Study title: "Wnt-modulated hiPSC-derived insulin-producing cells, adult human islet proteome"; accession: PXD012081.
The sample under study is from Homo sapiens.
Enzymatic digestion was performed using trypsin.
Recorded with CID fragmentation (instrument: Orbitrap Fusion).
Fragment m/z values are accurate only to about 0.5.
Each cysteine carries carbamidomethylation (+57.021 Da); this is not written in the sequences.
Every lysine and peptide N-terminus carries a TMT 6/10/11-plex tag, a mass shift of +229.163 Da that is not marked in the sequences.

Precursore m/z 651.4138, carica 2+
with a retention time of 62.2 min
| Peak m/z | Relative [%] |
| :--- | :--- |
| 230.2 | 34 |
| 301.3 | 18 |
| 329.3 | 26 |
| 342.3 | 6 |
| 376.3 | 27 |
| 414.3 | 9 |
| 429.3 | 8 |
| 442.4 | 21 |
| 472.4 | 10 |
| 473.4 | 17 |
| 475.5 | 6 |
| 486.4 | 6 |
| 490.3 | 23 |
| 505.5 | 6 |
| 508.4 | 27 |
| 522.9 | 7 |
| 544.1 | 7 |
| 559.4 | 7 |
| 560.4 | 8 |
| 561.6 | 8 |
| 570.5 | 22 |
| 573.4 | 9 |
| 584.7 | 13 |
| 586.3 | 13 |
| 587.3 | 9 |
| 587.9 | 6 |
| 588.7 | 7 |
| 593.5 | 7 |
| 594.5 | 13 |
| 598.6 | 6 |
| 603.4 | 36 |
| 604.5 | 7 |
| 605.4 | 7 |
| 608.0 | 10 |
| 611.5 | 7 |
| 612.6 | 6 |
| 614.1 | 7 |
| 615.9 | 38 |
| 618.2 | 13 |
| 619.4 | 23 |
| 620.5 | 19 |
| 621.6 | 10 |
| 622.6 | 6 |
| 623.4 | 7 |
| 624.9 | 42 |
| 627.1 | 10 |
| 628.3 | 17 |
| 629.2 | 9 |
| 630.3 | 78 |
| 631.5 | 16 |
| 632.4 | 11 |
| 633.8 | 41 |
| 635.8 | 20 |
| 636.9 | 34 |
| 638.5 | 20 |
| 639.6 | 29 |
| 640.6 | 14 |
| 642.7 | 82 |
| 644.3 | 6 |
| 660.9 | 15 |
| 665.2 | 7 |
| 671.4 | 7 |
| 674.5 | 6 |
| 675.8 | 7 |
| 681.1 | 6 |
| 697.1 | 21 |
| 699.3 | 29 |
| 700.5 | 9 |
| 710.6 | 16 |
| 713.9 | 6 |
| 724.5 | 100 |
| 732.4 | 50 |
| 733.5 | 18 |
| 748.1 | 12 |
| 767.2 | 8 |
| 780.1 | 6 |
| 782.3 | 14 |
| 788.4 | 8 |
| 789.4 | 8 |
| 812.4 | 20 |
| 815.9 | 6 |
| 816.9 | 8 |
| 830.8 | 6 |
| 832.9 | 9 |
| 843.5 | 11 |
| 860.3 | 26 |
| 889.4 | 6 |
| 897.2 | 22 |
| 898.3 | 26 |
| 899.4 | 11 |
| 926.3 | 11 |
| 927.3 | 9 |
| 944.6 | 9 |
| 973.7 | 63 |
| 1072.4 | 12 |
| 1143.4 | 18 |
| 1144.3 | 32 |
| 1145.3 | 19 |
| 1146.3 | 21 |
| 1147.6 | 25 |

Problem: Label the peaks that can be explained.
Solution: 376.3: y1 +K, 490.3: y2 +N, 603.4: y3 +L, 732.4: y4 +E, 973.7: y6 +LQ, 329.3: b1 +V, 442.4: b2 +L, 570.5: b3 +Q, 699.3: b4 +E, 812.4: b5 +L, 472.4: y2-H2O, 473.4: y2-NH3, 843.5: y5-NH3, 301.3: a1, 414.3: a2, 671.4: a4, 642.7: precursor-H2O++, 604.5: y3 iso1, 700.5: b4 iso1, 733.5: y4 iso1

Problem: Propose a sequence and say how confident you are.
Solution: VLQELNK
Posterior probability: 0.99
Close rivals: -

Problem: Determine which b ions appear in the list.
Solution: b1, b2, b3, b4 and b5.

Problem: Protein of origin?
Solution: Zinc finger and BTB domain-containing protein 48 (ZBTB48, P10074), residues 12 to 18.

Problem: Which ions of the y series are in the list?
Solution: y1, y2, y3, y4 and y6.

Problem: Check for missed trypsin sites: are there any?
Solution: None were missed.